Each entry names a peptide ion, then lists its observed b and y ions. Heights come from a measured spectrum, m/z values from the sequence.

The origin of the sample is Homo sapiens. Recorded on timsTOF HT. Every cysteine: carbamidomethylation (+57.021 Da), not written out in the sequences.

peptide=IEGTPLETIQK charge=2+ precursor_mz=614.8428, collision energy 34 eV
243.134(85) <b2>
275.171(62) <y2>
300.155(25) <b3>
388.255(29) <y3>
401.203(60) <b4>
489.303(26) <y4>
498.256(38) <b5>
618.346(25) <y5>
731.430(29) <y6>
828.483(70) <y7>
929.530(26) <y8>
954.514(16) <b9>
986.552(100) <y9>
1115.594(33) <y10>

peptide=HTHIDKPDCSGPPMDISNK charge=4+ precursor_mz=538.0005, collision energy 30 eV
239.114(28) <b2>
348.188(100) <y3>
376.173(56) <b3>
451.226(75) <y8^2+>
461.272(35) <y4>
489.257(53) <b4>
552.748(74) <b9^2+>
576.299(84) <y5>
596.264(61) <b10^2+>
604.284(21) <b5>
624.775(60) <b11^2+>
707.339(28) <y6>
732.379(51) <b6>
773.355(56) <y14^2+>
787.348(66) <b14^2+>
804.392(49) <y7>
901.445(23) <y8>
944.458(34) <b8>
1045.498(44) <y10>

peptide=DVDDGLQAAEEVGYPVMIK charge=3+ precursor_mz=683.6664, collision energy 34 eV
391.237(46) <y3>
587.359(100) <y5>
807.443(53) <y7>
814.358(59) <b8>
906.512(49) <y8>
1014.437(95) <b10>
1143.480(50) <b11>

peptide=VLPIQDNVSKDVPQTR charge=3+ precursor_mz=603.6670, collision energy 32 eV
404.225(99) <y3>
465.754(28) <y8^2+>
501.278(41) <y4>
600.346(23) <y5>
605.327(53) <b11^2+>
693.852(63) <y12^2+>
715.373(47) <y6>
750.394(67) <y13^2+>
780.425(57) <b7>
798.921(100) <y14^2+>
843.468(28) <y7>
930.500(28) <y8>

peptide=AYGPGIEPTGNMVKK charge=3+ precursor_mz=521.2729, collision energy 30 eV
292.129(50) <b3>
374.276(38) <y3>
437.744(66) <y8^2+>
446.203(26) <b5>
505.317(100) <y4>
559.287(61) <b6>
587.318(49) <y11^2+>
619.360(35) <y5>
635.845(88) <y12^2+>
664.356(73) <y13^2+>
676.381(32) <y6>
688.330(74) <b7>
745.887(51) <y14^2+>
777.429(19) <y7>
874.482(41) <y8>
1003.524(32) <y9>
1116.608(14) <y10>
1173.630(23) <y11>

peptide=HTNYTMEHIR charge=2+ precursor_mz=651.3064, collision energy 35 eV
239.114(39) <b2>
288.203(31) <y2>
425.262(100) <y3>
516.220(32) <b4>
617.268(23) <b5>
685.345(10) <y5>
786.393(18) <y6>
877.351(13) <b7>
949.456(15) <y7>
1063.499(13) <y8>
1127.494(34) <b9>
1164.547(16) <y9>

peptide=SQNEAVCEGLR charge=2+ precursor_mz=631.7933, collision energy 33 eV
530.221(87) <b5>
634.298(100) <y5>
733.366(42) <y6>
804.403(87) <y7>
933.446(72) <y8>

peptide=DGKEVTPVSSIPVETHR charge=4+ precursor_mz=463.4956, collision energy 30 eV
301.151(32) <b3>
369.698(82) <y6^2+>
413.226(89) <y3>
430.193(52) <b4>
513.272(100) <y9^2+>
529.262(44) <b5>
542.268(62) <y4>
611.333(46) <y11^2+>
630.309(88) <b6>
641.337(42) <y5>
655.354(27) <b13^2+>
711.391(44) <y13^2+>
727.362(47) <b7>
738.389(100) <y6>
851.473(24) <y7>
938.505(53) <y8>
1025.537(20) <y9>

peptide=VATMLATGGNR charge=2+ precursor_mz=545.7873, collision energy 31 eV
272.160(11) <b3>
289.162(22) <y2>
346.183(27) <y3>
403.201(52) <b4>
403.205(30) <y4>
504.252(56) <y5>
516.285(18) <b5>
575.290(100) <y6>
688.370(79) <b7>
688.374(8) <y7>
819.414(27) <y8>
920.462(8) <y9>
991.499(22) <y10>

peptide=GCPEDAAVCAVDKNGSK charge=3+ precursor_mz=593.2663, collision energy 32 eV
291.166(39) <y3>
405.209(62) <y4>
533.304(31) <y5>
610.309(60) <y12^2+>
630.219(65) <b6>
648.331(100) <y6>
667.822(35) <y13^2+>
732.343(40) <y14^2+>
747.400(64) <y7>
780.870(65) <y15^2+>
818.437(82) <y8>
978.467(47) <y9>
1077.536(64) <y10>

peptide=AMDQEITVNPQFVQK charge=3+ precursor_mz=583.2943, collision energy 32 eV
373.713(100) <y6^2+>
374.240(37) <y3>
521.308(25) <y4>
649.367(54) <y5>
746.420(28) <y6>
860.462(24) <y7>
959.531(17) <y8>

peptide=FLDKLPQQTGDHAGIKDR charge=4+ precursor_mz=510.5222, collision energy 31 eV
261.160(38) <b2>
290.146(27) <y2>
376.187(48) <b3>
418.241(22) <y3>
484.749(44) <y9^2+>
504.282(43) <b4>
531.325(59) <y4>
535.273(47) <y10^2+>
588.346(38) <y5>
599.302(100) <y11^2+>
617.366(31) <b5>
659.383(48) <y6>
663.331(43) <y12^2+>
711.858(86) <y13^2+>
714.419(26) <b6>
768.400(31) <y14^2+>
796.442(45) <y7>
832.447(23) <y15^2+>
875.468(33) <b16^2+>
889.961(36) <y16^2+>
968.491(25) <y9>
1069.538(38) <y10>
1197.597(17) <y11>
1325.656(18) <y12>
1422.708(27) <y13>

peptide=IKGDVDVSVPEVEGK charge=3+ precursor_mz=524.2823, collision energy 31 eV
333.177(63) <y3>
364.203(66) <b7^2+>
432.245(45) <y4>
561.288(66) <y5>
628.330(44) <b6>
658.341(100) <y6>
727.398(48) <b7>
757.409(34) <y7>
814.430(84) <b8>
844.441(55) <y8>

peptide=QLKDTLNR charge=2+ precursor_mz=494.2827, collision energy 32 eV
242.150(55) <b2>
402.246(24) <y3>
485.272(100) <b4>
503.294(31) <y4>
618.321(18) <y5>
746.416(51) <y6>